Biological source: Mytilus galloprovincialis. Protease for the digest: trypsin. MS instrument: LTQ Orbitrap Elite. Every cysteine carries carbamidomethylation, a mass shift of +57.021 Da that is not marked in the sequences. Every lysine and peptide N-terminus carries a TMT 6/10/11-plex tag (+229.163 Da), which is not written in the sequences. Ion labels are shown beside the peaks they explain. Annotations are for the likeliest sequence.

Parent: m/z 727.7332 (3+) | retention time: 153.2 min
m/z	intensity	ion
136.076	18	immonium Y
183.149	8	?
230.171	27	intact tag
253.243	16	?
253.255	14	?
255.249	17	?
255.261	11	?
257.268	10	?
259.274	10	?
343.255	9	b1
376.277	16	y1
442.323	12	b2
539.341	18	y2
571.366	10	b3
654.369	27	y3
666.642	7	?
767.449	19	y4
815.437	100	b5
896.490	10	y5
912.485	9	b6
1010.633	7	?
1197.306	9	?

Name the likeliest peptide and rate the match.
1. LVEEDPPLYEIDYK - 90%

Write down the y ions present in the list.
y1, y2, y3, y4 and y5.

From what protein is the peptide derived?
Prenylcysteine oxidase / farnesylcysteine lyase (MGAL_10B029304, A0A8B6ET55), residues 270 to 283.

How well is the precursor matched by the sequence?
Error in ppm: +5.5 (calculated m/z 727.7292).